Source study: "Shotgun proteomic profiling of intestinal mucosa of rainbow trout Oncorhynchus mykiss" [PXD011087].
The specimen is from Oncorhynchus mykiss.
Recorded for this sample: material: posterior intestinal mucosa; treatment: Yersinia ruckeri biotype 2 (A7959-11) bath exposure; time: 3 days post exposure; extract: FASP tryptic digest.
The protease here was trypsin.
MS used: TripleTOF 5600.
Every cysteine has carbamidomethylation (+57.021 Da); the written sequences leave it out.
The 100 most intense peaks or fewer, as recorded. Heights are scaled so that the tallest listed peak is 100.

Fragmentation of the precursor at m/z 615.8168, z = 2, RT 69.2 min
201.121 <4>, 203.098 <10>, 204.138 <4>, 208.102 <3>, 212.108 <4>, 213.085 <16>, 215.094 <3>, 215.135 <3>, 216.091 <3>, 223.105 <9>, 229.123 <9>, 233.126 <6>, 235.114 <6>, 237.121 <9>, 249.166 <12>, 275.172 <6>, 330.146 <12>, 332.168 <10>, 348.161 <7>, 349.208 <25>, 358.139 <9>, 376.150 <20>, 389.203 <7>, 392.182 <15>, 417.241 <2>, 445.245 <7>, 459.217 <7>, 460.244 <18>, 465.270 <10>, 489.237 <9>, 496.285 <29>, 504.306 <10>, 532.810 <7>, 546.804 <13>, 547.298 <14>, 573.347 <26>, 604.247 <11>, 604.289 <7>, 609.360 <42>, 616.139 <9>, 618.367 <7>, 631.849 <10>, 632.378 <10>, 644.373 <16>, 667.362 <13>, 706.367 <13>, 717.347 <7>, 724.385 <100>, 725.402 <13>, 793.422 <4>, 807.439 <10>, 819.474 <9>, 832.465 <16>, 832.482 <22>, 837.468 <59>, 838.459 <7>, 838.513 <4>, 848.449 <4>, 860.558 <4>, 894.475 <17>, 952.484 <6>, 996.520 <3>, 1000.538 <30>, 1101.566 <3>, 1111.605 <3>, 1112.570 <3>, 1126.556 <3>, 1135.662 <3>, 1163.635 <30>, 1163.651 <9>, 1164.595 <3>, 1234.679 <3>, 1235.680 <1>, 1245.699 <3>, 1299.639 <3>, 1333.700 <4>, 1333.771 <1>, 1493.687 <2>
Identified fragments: b2-H2O (213.085), y3 (349.208), b3-H2O (376.150), int YLD (392.182), b4-H2O (489.237), y5 (609.360), y6-H2O (706.367), b6-H2O (717.347), y6 (724.385), y7 (837.468), y8 (1000.538), y9 (1101.566)
Shortlist:
1. ETYLDLFTTK: 99%
Modifications: none
Molecular formula: C57H87N11O19
Theoretical neutral mass: 1229.6180 Da
Precursor error: +0.9 ppm
Precursor neutral mass: 1229.619 Da
Residues whose order the peaks leave open: L6-F7, T8-K10